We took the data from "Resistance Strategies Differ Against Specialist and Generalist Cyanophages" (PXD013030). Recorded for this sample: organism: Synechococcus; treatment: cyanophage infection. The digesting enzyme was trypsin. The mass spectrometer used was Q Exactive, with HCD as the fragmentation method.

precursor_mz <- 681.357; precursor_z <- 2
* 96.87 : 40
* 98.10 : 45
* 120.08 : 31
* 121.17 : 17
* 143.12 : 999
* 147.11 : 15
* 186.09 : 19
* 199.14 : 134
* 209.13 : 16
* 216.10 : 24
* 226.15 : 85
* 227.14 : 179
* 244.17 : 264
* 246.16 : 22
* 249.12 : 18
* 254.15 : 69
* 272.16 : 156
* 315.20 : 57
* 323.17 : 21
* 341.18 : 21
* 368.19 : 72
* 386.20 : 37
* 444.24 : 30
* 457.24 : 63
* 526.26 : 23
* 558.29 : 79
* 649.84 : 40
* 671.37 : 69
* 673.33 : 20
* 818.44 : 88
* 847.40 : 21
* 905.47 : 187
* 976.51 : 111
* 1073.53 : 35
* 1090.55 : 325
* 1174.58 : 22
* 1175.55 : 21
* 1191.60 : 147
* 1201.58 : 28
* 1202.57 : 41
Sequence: [+57.0215]-LTNASFINEAPK
Assignment confidence: fair
Measured neutral mass: 1360.699 Da
What each peak is:
* 96.87 : 40 "none"
* 98.10 : 45 "none"
* 120.08 : 31 "imm(F)"
* 121.17 : 17 "none"
* 143.12 : 999 "a1"
* 147.11 : 15 "y1"
* 186.09 : 19 "int(NA)"
* 199.14 : 134 "none"
* 209.13 : 16 "none"
* 216.10 : 24 "int(TN)"
* 226.15 : 85 "y2-18"
* 227.14 : 179 "y2-17"
* 244.17 : 264 "y2"
* 246.16 : 22 "none"
* 249.12 : 18 "none"
* 254.15 : 69 "b2-18"
* 272.16 : 156 "b2"
* 315.20 : 57 "y3"
* 323.17 : 21 "none"
* 341.18 : 21 "none"
* 368.19 : 72 "b3-18"
* 386.20 : 37 "b3"
* 444.24 : 30 "y4"
* 457.24 : 63 "b4"
* 526.26 : 23 "b5-18"
* 558.29 : 79 "y5"
* 649.84 : 40 "none"
* 671.37 : 69 "y6"
* 673.33 : 20 "b6-18"
* 818.44 : 88 "y7"
* 847.40 : 21 "none"
* 905.47 : 187 "y8"
* 976.51 : 111 "y9"
* 1073.53 : 35 "y10-17"
* 1090.55 : 325 "y10"
* 1174.58 : 22 "y11-17"
* 1175.55 : 21 "none"
* 1191.60 : 147 "y11"
* 1201.58 : 28 "none"
* 1202.57 : 41 "none"